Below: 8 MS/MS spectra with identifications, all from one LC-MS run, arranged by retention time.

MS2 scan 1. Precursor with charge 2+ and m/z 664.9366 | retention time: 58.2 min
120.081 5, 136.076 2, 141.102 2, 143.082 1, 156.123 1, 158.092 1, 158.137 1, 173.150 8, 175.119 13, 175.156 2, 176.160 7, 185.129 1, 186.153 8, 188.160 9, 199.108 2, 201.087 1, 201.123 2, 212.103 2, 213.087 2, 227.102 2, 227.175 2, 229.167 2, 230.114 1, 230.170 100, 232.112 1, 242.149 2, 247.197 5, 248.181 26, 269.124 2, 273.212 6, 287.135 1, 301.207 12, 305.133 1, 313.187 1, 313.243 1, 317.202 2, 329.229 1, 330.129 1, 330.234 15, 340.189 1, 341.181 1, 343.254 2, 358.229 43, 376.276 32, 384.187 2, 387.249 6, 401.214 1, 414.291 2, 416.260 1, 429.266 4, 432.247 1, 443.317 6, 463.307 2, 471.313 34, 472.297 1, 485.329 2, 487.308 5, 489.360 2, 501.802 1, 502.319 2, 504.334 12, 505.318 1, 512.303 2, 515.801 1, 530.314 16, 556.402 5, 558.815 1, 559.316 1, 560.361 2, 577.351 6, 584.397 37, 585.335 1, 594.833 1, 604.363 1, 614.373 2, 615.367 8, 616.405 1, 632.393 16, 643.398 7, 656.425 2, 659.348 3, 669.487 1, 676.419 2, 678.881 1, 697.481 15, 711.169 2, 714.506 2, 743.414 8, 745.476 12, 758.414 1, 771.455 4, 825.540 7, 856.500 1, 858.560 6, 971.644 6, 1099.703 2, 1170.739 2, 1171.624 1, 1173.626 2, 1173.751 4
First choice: (+229.16)-QLLIQQK(+229.16) 99%
PTMs: a TMT 6/10/11-plex tag on the N-terminus and a TMT 6/10/11-plex tag on K7 | Formula: C55[13C]8H111N13[15N]2O15 | Calculated mass: 1327.8593 Da | Share of listed intensity explained: 60% | Stretches of unproven order: none
Fragment ions:
internal-LL: 227.175
whole tag: 230.170
internal-IQ: 242.149
a1: 330.234
b1: 358.229
y1: 376.276
a2: 443.317
b2: 471.313
y2-NH3: 487.308
y2: 504.334
a3: 556.402
b3: 584.397
y3-NH3: 615.367
y3: 632.393
precursor-NH3^2: 656.425
a4: 669.487
b4: 697.481
y4: 745.476
b5: 825.540
y5: 858.560
y6: 971.644

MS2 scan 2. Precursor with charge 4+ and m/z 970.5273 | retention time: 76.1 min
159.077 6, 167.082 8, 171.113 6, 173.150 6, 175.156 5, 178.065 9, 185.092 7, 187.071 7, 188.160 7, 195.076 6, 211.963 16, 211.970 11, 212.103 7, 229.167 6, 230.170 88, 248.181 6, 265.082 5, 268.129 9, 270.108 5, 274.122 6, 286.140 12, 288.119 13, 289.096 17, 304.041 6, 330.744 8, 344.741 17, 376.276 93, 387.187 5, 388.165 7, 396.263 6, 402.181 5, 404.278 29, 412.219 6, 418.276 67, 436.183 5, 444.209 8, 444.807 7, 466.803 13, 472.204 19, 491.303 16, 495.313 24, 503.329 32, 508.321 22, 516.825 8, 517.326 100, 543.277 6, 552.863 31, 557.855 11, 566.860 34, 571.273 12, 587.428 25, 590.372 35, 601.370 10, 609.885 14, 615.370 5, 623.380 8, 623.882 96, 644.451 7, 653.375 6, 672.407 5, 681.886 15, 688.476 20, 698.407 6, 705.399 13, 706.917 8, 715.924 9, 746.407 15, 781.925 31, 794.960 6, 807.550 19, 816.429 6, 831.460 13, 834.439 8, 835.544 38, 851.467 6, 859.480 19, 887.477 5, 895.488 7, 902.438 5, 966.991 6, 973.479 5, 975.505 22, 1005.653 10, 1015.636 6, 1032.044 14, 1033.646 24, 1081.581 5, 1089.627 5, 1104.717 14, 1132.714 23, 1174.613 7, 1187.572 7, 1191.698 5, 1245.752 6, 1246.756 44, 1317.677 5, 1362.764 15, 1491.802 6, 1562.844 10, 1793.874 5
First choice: (+229.16)-K(+229.16)TFPTVNPSTGEVIC(+57.02)QVAEGNK(+229.16)EDVDK(+229.16) 99%
PTMs: a TMT 6/10/11-plex tag on the N-terminus, a TMT 6/10/11-plex tag on K1, carbamidomethylation on C15, a TMT 6/10/11-plex tag on K22 and a TMT 6/10/11-plex tag on K27 | Formula: C158[13C]16H284N38[15N]4O54S | Calculated mass: 3878.0907 Da | Share of listed intensity explained: 78% | Stretches of unproven order: none
Fragment ions:
internal-TG: 159.077
internal-PS-H2O: 167.082
internal-VA: 171.113
internal-PS: 185.092
internal-GE: 187.071
internal-NP: 212.103
whole tag: 230.170
internal-PST-H2O: 268.129
internal-TGE-H2O: 270.108
internal-IC(+57.02): 274.122
internal-PST: 286.140
internal-TGE: 288.119
internal-C(+57.02)Q: 289.096
b2^2: 344.741
y1: 376.276
internal-TGEV: 387.187
internal-C(+57.02)QV: 388.165
internal-IC(+57.02)Q: 402.181
internal-PTVN: 412.219
b3^2: 418.276
b4^2: 466.803
internal-PSTGE: 472.204
y2: 491.303
b5-H2O^2: 508.321
b5^2: 517.326
b6-H2O^2: 557.855
b6^2: 566.860
internal-PSTGEV: 571.273
b1: 587.428
y3: 590.372
b7-NH3^2: 615.370
b7^2: 623.882
y7^2: 653.375
b8^2: 672.407
y8^2: 681.886
b2: 688.476
y4: 705.399
b9-H2O^2: 706.917
b9^2: 715.924
y9^2: 746.407
y10^2: 781.925
b11^2: 794.960
a3: 807.550
y5-H2O: 816.429
y11^2: 831.460
y5: 834.439
b3: 835.544
b12^2: 859.480
y12^2: 895.488
y13-NH3^2: 966.991
y13^2: 975.505
a5: 1005.653
b5-H2O: 1015.636
y14^2: 1032.044
b5: 1033.646
y15^2: 1081.581
a6: 1104.717
b6: 1132.714
y17^2: 1174.613
y6: 1191.698
b7: 1246.756
y8: 1362.764
y9: 1491.802
y10: 1562.844

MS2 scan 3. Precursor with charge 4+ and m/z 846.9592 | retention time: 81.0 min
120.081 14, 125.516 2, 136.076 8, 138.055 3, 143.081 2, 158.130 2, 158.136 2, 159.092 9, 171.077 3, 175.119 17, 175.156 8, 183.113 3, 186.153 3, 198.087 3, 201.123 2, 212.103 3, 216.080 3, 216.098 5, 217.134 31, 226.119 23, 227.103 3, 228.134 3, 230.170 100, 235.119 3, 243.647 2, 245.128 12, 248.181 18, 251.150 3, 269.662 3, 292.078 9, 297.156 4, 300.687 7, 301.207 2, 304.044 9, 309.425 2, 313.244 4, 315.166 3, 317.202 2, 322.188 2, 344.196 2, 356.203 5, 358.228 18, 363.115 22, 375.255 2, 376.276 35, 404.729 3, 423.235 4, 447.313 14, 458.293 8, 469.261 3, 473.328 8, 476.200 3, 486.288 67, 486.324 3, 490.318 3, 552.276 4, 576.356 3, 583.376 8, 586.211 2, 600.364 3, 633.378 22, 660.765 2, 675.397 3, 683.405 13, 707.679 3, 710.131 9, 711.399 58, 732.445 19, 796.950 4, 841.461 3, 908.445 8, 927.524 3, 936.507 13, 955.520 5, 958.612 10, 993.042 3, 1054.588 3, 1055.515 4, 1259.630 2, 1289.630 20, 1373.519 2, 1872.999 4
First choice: (+229.16)-QQPQPFVQSMLPQK(+229.16)PHFGAVEETFR 90%
PTMs: a TMT 6/10/11-plex tag on the N-terminus and a TMT 6/10/11-plex tag on K14 | Formula: C149[13C]8H240N38[15N]2O41S | Calculated mass: 3383.7854 Da | Share of listed intensity explained: 50% | Stretches of unproven order: P3-Q4, P5-F6, Q8-M10, P12-K14, P15-H16, G18-E21
Fragment ions:
immonium F: 120.081
y1: 175.119
internal-GAV: 228.134
whole tag: 230.170
internal-VQS-H2O: 297.156
internal-VQS: 315.166
y2: 322.188
internal-PFV: 344.196
b1: 358.228
y3: 423.235
a2: 458.293
b2-NH3: 469.261
b2: 486.288
y4: 552.276
internal-PQK(+229.16): 583.376
a4: 683.405
b4: 711.399
y8: 908.445
a6: 927.524
y14^2: 936.507
b6: 955.520
y15^2: 993.042
b7: 1054.588
y9: 1055.515
y11: 1289.630

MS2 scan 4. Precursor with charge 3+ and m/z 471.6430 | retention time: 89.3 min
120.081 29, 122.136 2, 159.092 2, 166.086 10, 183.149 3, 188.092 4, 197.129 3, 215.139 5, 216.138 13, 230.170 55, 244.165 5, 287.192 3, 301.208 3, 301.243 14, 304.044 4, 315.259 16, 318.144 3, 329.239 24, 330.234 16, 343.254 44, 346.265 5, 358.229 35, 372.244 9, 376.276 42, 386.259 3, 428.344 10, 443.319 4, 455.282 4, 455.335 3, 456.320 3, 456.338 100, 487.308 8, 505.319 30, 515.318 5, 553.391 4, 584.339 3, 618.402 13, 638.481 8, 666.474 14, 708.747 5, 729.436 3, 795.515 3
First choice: (+229.16)-LLPLELEK(+229.16) 99%
PTMs: a TMT 6/10/11-plex tag on the N-terminus and a TMT 6/10/11-plex tag on K8 | Formula: C61[13C]8H119N11[15N]2O17 | Calculated mass: 1411.9056 Da | Share of listed intensity explained: 61% | Stretches of unproven order: none
Fragment ions:
whole tag: 230.170
a1: 315.259
b1: 343.254
y1: 376.276
a2: 428.344
b2: 456.338
y2-H2O: 487.308
y2: 505.319
b3: 553.391
y3: 618.402
a4: 638.481
b4: 666.474
y4-H2O: 729.436
b5: 795.515

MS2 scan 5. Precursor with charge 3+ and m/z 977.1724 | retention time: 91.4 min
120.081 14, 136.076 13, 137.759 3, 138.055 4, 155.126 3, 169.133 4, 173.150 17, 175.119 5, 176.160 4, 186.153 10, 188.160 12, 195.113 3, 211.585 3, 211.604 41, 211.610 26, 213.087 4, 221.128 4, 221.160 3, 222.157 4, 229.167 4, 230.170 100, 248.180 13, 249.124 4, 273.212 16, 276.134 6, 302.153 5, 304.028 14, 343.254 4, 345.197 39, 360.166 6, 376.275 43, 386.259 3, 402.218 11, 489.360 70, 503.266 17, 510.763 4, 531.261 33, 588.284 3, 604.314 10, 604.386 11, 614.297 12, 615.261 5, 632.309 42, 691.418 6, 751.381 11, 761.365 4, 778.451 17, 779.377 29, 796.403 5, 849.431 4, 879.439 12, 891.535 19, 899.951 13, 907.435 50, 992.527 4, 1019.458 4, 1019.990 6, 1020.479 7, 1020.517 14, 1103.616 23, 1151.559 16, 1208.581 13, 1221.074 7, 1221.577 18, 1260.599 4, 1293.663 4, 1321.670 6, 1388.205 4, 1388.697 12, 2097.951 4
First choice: (+229.16)-DGETFQLMGLYGREPDLSSDIK(+229.16) 99%
PTMs: a TMT 6/10/11-plex tag on the N-terminus and a TMT 6/10/11-plex tag on K22 | Formula: C123[13C]8H207N29[15N]2O42S | Calculated mass: 2928.4945 Da | Share of listed intensity explained: 73% | Stretches of unproven order: Y11-R13, P15-D16
Fragment ions:
immonium F: 120.081
immonium Y: 136.076
internal-PD: 213.087
internal-TF-CO: 221.128
whole tag: 230.170
internal-TF: 249.124
internal-FQ: 276.134
internal-LMG: 302.153
b1: 345.197
y1: 376.275
b2: 402.218
y2: 489.360
a3: 503.266
b3: 531.261
a4: 604.314
y3: 604.386
b4-H2O: 614.297
internal-PDLSSD: 615.261
b4: 632.309
y4: 691.418
a5: 751.381
b5-H2O: 761.365
y5: 778.451
b5: 779.377
b13^2: 849.431
a6: 879.439
y6: 891.535
b6: 907.435
a7: 992.527
b16^2: 1019.990
b7: 1020.517
y8: 1103.616
b8: 1151.559
b9: 1208.581
b20^2: 1221.074
b20^2 M+1: 1221.577
a10: 1293.663
b10: 1321.670

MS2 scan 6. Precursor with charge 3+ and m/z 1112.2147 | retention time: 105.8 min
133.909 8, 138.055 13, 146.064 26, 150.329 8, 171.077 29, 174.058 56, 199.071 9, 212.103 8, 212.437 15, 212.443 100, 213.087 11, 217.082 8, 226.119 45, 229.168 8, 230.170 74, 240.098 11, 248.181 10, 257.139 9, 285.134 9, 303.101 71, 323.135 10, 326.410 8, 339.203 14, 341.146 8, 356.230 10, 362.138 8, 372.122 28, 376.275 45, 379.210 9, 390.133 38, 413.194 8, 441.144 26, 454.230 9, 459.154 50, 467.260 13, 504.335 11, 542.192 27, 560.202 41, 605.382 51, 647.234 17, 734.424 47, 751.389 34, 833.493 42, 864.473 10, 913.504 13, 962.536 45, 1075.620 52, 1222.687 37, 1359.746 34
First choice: (+42.01)-MESSTSSSGSALGAVDPQLQHFIEVETQK(+229.16) 90%
PTMs: acetylation on the N-terminus and a TMT 6/10/11-plex tag on K29 | Formula: C139[13C]4H229N36[15N]O52S | Calculated mass: 3333.6238 Da | Share of listed intensity explained: 76% | Stretches of unproven order: S4-D16, P17-Q20
Fragment ions:
a1: 146.064
b1: 174.058
internal-ES-H2O: 199.071
internal-DP: 213.087
internal-ES: 217.082
internal-PQ: 226.119
whole tag: 230.170
internal-HF-CO: 257.139
internal-HF: 285.134
b2: 303.101
internal-PQL: 339.203
internal-DPQ: 341.146
a3: 362.138
b3-H2O: 372.122
y1: 376.275
internal-LQH: 379.210
b3: 390.133
internal-QHF: 413.194
internal-DPQL: 454.230
b4-H2O: 459.154
internal-PQLQ: 467.260
y2: 504.335
b5-H2O: 560.202
y3: 605.382
b6-H2O: 647.234
y4: 734.424
internal-PQLQHF: 751.389
y5: 833.493
y13^2: 913.504
y6: 962.536
y7: 1075.620
y8: 1222.687
y9: 1359.746

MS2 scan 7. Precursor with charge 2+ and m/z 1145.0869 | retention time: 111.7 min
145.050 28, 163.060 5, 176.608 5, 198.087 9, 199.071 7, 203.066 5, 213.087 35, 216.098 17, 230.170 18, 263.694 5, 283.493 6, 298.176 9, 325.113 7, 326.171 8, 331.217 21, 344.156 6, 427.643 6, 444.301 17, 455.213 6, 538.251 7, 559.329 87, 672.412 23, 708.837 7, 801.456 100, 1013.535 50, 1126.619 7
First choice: (+229.16)-TIDIEPDIETLLSQQSGNS 90%
PTMs: a TMT 6/10/11-plex tag on the N-terminus | Formula: C94[13C]4H162N23[15N]O38 | Calculated mass: 2288.1586 Da | Share of listed intensity explained: 82% | Stretches of unproven order: P6-D7, E9-S19
Fragment ions:
internal-SQ-H2O: 198.087
y2-NH3: 203.066
internal-PD: 213.087
internal-SQ: 216.098
whole tag: 230.170
internal-PDI: 326.171
b1: 331.217
internal-SQQ: 344.156
b2: 444.301
internal-DIEP: 455.213
b3: 559.329
b4: 672.412
b5: 801.456
b7: 1013.535
b8: 1126.619

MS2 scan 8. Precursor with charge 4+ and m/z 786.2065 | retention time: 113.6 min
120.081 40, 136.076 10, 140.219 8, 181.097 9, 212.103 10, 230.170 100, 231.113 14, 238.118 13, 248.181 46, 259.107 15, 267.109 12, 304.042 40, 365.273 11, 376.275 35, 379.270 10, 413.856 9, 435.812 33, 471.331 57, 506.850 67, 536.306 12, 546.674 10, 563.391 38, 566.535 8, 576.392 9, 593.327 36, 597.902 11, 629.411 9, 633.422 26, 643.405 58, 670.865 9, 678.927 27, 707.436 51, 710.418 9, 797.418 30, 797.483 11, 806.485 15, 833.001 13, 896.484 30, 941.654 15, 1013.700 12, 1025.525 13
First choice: (+229.16)-K(+229.16)GLIAAIC(+57.02)AGPTALLAHEVGFGC(+57.02)K(+229.16) 99%
PTMs: a TMT 6/10/11-plex tag on the N-terminus, a TMT 6/10/11-plex tag on K1, carbamidomethylation on C8, carbamidomethylation on C23 and a TMT 6/10/11-plex tag on K24 | Formula: C133[13C]12H240N33[15N]3O36S2 | Calculated mass: 3140.7811 Da | Share of listed intensity explained: 71% | Stretches of unproven order: K1-L3, P11-T12, A13-H17, G20-F21
Fragment ions:
immonium F: 120.081
whole tag: 230.170
internal-HE: 267.109
y1: 376.275
b3^2: 379.270
b4^2: 435.812
b5^2: 471.331
b6^2: 506.850
y2: 536.306
b7^2: 563.391
y3: 593.327
b8^2: 643.405
b9^2: 678.927
b10^2: 707.436
y5: 797.418
b12-H2O^2: 797.483
b12^2: 806.485
b13-H2O^2: 833.001
y6: 896.484
b5: 941.654
y7: 1025.525

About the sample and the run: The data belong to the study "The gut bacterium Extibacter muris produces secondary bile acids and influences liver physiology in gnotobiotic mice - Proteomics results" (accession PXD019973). Sample species: Mus musculus. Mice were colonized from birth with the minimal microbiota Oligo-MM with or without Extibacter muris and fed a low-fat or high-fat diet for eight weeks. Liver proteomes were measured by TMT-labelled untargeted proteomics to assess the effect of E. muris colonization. Sample conditions: material: liver. Peptides were generated by digestion with trypsin. Instrument = Q Exactive HF.